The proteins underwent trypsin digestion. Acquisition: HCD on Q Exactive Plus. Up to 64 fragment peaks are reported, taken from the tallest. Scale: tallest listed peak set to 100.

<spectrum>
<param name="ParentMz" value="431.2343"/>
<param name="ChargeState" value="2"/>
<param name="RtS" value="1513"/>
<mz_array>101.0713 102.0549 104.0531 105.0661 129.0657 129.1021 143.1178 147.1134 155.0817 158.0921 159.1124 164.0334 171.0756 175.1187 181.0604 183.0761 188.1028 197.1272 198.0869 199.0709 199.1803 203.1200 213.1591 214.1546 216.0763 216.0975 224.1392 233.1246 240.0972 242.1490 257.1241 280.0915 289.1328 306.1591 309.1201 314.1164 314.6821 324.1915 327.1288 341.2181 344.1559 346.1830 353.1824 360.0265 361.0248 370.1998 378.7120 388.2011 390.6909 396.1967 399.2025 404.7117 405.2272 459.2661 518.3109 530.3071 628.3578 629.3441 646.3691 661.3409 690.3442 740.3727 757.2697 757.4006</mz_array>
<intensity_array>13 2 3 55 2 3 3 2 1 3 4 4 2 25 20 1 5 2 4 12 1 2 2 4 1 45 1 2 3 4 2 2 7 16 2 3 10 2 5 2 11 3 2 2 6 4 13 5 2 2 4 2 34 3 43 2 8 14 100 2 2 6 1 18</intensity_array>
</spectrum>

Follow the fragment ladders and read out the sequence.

Precursor at m/z 431.2343 and 2+, hence neutral mass 860.454 Da.

Start at 19.018 (water plus a proton) and follow the y series from the C-terminus:
y1 175.1187: +156.1009 = R
y2 306.1591: +131.0404 = M
y3 405.2272: +99.0681 = V
y4 518.3109: +113.0837 = L/I
y5 646.3691: +128.0582 = Q
From the final y ion to the whole peptide (MH+): 215.09 = a gap that fits N + T, or Q + S (order open)

We read the b series from the N-terminus, starting from a proton (1.007):
b2 216.0975: +215.0902 = a gap that fits N + T, or Q + S (order open)
b3 344.1559: +128.0584 = Q

So far the sequence reads <215.0902>QLVMR, with masses in place of the unread parts. Read L as L or I.

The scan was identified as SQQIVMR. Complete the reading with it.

215.0902 = SQ (calculated 215.091)
Total: 860.454 Da calculated, 860.454 Da from the precursor.

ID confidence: 0.99
Peak annotations: 101.0713 imm(Q) | 104.0531 imm(M) | 158.0921 y1-NH3 | 175.1187 y1 | 188.1028 a2 | 198.0869 b2-H2O | 199.0709 b2-NH3 | 213.1591 internal-IV | 214.1546 internal-QI-CO | 216.0975 b2 | 242.1490 internal-QI | 257.1241 internal-QQ | 289.1328 y2-NH3 | 306.1591 y2 | 327.1288 b3-NH3 | 341.2181 internal-QIV | 344.1559 b3 | 388.2011 y3-NH3 | 405.2272 y3 | 518.3109 y4 | 629.3441 y5-NH3 | 646.3691 y5 | 757.4006 y6-NH3